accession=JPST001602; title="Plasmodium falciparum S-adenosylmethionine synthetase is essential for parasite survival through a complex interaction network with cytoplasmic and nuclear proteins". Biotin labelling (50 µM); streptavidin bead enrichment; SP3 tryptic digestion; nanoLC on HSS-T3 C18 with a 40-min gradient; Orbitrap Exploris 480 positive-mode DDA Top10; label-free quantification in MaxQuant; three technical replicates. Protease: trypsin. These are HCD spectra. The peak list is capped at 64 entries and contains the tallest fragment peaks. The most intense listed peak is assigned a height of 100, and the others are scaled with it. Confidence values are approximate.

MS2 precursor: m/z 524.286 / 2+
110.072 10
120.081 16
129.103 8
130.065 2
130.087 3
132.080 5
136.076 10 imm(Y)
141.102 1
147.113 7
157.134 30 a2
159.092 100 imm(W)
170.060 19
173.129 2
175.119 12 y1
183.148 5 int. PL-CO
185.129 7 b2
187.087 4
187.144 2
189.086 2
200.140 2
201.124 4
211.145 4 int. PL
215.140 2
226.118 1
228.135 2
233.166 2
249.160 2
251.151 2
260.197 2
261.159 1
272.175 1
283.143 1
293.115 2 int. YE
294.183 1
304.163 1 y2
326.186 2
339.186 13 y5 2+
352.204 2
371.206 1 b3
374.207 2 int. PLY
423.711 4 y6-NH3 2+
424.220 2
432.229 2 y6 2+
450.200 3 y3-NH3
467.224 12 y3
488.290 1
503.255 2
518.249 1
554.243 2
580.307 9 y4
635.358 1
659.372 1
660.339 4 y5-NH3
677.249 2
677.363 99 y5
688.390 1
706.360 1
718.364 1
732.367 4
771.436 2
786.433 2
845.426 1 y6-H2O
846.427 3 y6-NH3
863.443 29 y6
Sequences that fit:
* AIWPLYER (99%)
Modifications: none
Formula: C51H74N12O12
Monoisotopic mass: 1046.5549 Da
Share of listed intensity explained: 73%
Backbone bonds with an ion: 6 of 7
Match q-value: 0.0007
Order not fixed by the main ion series: A1-I2